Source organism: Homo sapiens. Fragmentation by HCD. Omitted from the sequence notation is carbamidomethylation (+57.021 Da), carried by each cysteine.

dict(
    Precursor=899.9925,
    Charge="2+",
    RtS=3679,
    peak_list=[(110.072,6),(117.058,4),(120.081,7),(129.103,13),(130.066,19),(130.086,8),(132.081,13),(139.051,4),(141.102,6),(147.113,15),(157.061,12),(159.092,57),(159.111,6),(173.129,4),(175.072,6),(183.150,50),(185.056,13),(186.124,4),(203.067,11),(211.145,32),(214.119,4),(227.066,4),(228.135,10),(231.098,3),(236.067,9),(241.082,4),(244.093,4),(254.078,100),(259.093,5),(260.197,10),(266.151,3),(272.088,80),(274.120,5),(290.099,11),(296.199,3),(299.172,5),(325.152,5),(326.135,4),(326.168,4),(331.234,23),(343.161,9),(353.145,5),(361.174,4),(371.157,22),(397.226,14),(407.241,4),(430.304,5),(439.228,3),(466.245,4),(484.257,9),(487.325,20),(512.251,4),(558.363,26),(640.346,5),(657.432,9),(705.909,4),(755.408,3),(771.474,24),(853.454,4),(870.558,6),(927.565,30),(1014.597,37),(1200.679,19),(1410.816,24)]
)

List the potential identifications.
DSSVPLWSGVNVAGVALK (99%)

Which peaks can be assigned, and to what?
y1-H2O = 129.103; y1-NH3 = 130.086; y1 = 147.113; imm. W = 159.092; a2 = 175.072; PL-CO internal = 183.150; b2-H2O = 185.056; VN-CO internal = 186.124; b2 = 203.067; PL internal = 211.145; VN internal = 214.119; VAG internal = 228.135; y2 = 260.197; b3-H2O = 272.088; WS internal = 274.120; b3 = 290.099; AGVA internal = 299.172; y3 = 331.234; b4-H2O = 371.157; PLW internal = 397.226; y4 = 430.304; PLWS internal = 484.257; y5 = 487.325; y6 = 558.363; PLWSGV internal = 640.346; y7 = 657.432; y14++ = 705.909; y8 = 771.474; y10 = 927.565; y11 = 1014.597; y12 = 1200.679; y14 = 1410.816

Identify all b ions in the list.
b2 and b3.

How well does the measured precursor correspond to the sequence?
From the calculated m/z, 899.9885, an error of +4.4 ppm follows.

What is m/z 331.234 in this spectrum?
Peak m/z 331.234 -> y3: the last 3 residues (ALK), charge 1+.